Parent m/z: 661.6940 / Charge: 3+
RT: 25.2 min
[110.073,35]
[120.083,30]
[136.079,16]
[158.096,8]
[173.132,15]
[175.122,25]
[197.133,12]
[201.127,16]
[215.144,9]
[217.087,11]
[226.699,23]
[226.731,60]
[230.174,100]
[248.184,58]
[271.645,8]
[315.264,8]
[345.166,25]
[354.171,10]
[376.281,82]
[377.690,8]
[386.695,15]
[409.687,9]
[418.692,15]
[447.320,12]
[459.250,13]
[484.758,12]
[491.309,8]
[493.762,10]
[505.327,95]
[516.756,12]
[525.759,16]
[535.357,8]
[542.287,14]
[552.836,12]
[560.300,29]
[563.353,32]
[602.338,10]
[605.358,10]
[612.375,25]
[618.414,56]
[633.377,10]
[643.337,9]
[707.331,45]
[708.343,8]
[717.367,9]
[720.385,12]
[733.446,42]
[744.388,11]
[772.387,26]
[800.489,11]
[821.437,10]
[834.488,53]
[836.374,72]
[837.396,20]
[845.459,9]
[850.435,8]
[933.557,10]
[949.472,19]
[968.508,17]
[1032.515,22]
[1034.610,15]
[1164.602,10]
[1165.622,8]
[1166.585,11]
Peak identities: 376.281 y1 +K[TMT6plex], 505.327 y2 +E, 618.414 y3 +I, 733.446 y4 +D, 834.488 y5 +T, 933.557 y6 +V, 1034.610 y7 +T, 459.250 b2 +[TMT6plex]-ND, 560.300 b3 +T, 707.331 b4 +M[Oxidation], 836.374 b5 +E, 949.472 b6 +L, 542.287 b3-18, 643.337 b4-64, 772.387 b5-64, 1032.515 b7-18, 230.174 cleaved tag, 708.343 b4+i
Top hit: [TMT6plex]-NDTM[Oxidation]ELTVTDIEK[TMT6plex]
How sure: secure, 99%
Modifications: a TMT 6/10/11-plex tag on the N-terminus, oxidation on M4 and a TMT 6/10/11-plex tag on K13
Molecular formula: C78[13C]8H145N17[15N]2O31S
Error: +16.0 ppm
Share of listed intensity explained: 49%
Bond coverage: 11 of 12
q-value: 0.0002
Protein match: ATP synthase subunit delta, chloroplastic (ATPD, Q9SSS9)
Taxon: Arabidopsis thaliana
Precursor neutral mass: 1982.060 Da

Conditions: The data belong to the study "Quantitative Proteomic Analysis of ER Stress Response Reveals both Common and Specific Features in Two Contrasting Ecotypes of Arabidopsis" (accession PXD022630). Source species: Arabidopsis thaliana. Conditions of this sample: material: whole seedlings. Peptides were produced with trypsin as the protease. Mass spectrometer Q Exactive, fragmentation HCD.